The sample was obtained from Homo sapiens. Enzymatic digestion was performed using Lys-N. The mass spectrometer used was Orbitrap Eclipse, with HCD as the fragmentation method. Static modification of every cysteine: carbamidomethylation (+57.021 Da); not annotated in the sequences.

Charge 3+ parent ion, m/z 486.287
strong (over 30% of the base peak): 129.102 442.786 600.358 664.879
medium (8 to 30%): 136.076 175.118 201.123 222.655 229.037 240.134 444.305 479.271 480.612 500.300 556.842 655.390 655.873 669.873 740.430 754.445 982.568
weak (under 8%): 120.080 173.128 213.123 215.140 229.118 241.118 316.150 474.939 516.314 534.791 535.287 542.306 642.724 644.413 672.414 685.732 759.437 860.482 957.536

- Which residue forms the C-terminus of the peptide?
  R, that is, arginine.

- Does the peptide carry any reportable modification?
  No modifications to list.

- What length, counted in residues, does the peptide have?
  It contains 12 residues.

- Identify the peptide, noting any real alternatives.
  KESIDLVLDRIR
Probability: 99%
Lower-ranked matches: none

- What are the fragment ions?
  664.88 y11(2+), 600.36 y10(2+), 442.79 y7(2+), 480.61 precursor-17(3+), 655.87 y11-18(2+), 500.30 y8(2+), 655.39 y5-17, 175.12 y1, 444.31 y3, 222.66 y3(2+), 556.84 y9(2+), 201.12 int SI, 982.57 y8-17, 240.13 b2-18, 173.13 int SI-28, 672.41 y5, 316.15 int SID, 542.31 y4-17, 229.12 int ID, 241.12 b2-17
Probably co-isolated: KTLTGKEIEIDIEPTDKVERI [z=5] - 516.31 y4, 759.44 y6, 860.48 y7, 957.54 y8